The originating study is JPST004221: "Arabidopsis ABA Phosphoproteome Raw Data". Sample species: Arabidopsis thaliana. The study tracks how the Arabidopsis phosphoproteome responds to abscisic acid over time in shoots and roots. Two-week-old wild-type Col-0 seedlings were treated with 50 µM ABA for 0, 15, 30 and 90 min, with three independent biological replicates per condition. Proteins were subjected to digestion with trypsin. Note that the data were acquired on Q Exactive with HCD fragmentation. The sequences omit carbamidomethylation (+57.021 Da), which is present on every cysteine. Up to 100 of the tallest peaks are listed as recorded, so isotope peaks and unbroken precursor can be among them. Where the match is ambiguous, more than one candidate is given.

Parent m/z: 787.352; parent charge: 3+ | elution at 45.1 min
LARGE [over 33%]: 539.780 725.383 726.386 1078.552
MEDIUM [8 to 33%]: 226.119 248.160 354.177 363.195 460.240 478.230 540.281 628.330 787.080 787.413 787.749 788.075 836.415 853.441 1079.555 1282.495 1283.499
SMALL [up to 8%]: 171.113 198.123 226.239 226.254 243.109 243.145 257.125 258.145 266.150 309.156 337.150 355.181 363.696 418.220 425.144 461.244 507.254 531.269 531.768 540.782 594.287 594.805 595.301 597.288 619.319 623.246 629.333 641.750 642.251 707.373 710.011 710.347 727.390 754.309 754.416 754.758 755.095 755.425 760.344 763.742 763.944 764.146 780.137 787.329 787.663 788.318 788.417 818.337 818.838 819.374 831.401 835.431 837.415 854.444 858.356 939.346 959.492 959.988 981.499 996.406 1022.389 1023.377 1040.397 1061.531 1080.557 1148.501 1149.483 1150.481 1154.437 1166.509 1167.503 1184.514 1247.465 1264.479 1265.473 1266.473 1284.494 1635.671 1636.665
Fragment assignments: y2 +TK 248.16, y4 +PD 460.24, y6 +PA 628.33, y7 +P 725.38, y7^2 363.20, y8 +Q 853.44, y9 +Q 981.50, y10 +P 1078.55, y10^2 539.78, b2 +GI 171.11, b3 +S 258.15, b4 +S(ph) 425.14, b6 +PT 623.25, b9 +SND 939.35, b10 +T 1040.40, b11 +N 1154.44, b12 +Q 1282.50, b15 +PQQ 1635.67, y7-H2O 707.37, y8-H2O 835.43, y8-NH3 836.42, y8-H2O^2 418.22, y10-NH3 1061.53, y11-H2O^2 594.81, y11-NH3^2 595.30, b10-H2O 1022.39, b12-H3PO4 1184.51, b12-H2O 1264.48, b12-NH3 1265.47, int QP-CO 198.12, int QP 226.12, int NQ 243.11, int QQ 257.13, int PPA 266.15, int QPQ 354.18, int PPAPD 478.23, int PQQPPA 619.32, int QPQ M+1 355.18, y7^2 M+1 363.70, y4 M+1 461.24, y10^2 M+1 540.28, y10^2 M+2 540.78, y6 M+1 629.33, y7 M+1 726.39, y7 M+2 727.39, y8-NH3 M+1 837.42, y8 M+1 854.44, y10 M+1 1079.56, y10 M+2 1080.56, b12-NH3 M+1 1266.47, b12 M+1 1283.50, b12 M+2 1284.49, b15 M+1 1636.67
Best hit: GISS(ph)PTSNDTNQPQQPPAPDTK
Estimated confidence: 95%
Next best: -
PTMs: phosphorylation on S4
Theoretical neutral mass: 2359.0329 Da
Explained intensity: 70%
Precursor neutral mass: 2359.034 Da
Order taken from the database: G1-I2, P5-T6, S7-D9, P17-A18, P19-D20, T21-K22